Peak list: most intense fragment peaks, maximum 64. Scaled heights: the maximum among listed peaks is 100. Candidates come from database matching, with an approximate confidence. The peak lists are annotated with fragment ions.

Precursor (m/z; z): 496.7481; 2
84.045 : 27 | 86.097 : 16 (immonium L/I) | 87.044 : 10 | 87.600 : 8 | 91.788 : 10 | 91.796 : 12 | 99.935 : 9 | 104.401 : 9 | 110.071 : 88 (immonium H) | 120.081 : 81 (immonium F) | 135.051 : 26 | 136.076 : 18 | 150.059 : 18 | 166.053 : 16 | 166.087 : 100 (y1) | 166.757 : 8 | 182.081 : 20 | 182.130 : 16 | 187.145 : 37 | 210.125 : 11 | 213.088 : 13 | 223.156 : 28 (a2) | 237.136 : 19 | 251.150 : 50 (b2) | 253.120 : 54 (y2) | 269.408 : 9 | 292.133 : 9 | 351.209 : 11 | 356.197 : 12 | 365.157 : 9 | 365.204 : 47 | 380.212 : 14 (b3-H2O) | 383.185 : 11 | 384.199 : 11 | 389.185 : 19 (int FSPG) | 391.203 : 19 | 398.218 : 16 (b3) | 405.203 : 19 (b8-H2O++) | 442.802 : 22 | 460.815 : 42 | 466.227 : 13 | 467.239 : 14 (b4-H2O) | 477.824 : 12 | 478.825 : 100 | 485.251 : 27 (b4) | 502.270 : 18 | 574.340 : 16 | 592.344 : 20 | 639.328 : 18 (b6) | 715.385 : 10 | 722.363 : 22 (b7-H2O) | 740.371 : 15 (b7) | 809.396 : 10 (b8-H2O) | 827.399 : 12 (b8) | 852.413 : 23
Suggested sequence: HLFSPGTSF
Confidence: 0.99
Modified residues: none | Share of listed intensity explained: 46% | Bond coverage: 6 of 8 | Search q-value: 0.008 | Protein: Rhomboid-related protein 4 (RHBDD1, Q8TEB9) | Residues: 184-192 | Protein's organism: Homo sapiens | Neutral mass: 991.482 Da

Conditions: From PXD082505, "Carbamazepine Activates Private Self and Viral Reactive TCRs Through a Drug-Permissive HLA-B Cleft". Sampled organism(s): Homo sapiens. Conditions of this sample: strain: 721.221 B-lymphoblastoid cell line (monoallelic HLA); material: cells; genotype: HLA-B*15:02; treatment: no drug; extract: HLA class I-bound peptides (W6/32 immunoprecipitation, acid elution). The analysis was done without digesting the sample with a protease. The spectra come from Orbitrap Fusion, and fragmentation was by HCD.